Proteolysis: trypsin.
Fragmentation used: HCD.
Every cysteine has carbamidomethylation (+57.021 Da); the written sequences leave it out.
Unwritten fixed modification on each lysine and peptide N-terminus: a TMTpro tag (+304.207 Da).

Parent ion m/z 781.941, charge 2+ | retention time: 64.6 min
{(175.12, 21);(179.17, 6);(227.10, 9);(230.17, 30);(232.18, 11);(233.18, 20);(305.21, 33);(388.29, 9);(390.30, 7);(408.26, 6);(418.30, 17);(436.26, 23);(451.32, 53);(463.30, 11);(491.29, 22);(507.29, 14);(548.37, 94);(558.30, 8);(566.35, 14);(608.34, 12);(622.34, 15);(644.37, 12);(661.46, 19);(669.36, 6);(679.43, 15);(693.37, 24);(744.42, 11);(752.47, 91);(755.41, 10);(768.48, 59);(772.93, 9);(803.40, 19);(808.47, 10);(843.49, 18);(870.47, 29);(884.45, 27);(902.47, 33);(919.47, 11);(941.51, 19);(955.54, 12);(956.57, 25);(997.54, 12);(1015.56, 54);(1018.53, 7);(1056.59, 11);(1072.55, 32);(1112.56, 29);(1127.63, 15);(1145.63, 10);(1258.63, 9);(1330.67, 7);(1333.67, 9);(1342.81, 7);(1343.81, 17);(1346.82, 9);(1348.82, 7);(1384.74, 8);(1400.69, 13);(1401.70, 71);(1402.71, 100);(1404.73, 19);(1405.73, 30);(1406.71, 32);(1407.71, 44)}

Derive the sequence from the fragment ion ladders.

The uncharged mass of the precursor at m/z 781.941 (2+) is 1561.867 Da.

y ladder (C-terminus first), start = water + proton (19.018):
y1 451.32: +432.30 = K(+304.21)
y2 566.35: +115.03 = D
y3 679.43: +113.08 = L/I
y4 808.47: +129.04 = E
y5 955.54: +147.07 = F
y6 1056.59: +101.05 = T
y7 1127.63: +71.04 = A
Between the last y ion and the whole peptide (MH+): 435.24 = M with the terminal +304.21

b ladder, starting at 1.007 for a proton, read from the N-terminus:
b1 436.26: +435.25 = M with the terminal +304.21
b2 507.29: +71.03 = A
b3 608.34: +101.05 = T
b4 755.41: +147.07 = F
b5 884.45: +129.04 = E
b6 997.54: +113.09 = L/I
b7 1112.56: +115.02 = D
Step from the last b ion to MH+ less water: 432.30 = K(+304.21)

Sequence matched: MATFEIDK (theoretical mass 1561.867 Da). The masses do not tell L from I, so that choice is not read from the ladders.

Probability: 0.99
Identified fragments:
y1 +K: 451.32
y2 +D: 566.35
y3 +I: 679.43
y4 +E: 808.47
y5 +F: 955.54
y6 +T: 1056.59
y7 +A: 1127.63
b1 +M: 436.26
b2 +A: 507.29
b3 +T: 608.34
b4 +F: 755.41
b5 +E: 884.45
b6 +I: 997.54
b7 +D: 1112.56
a1: 408.26
prec-H2O²⁺: 772.93
whole tag: 305.21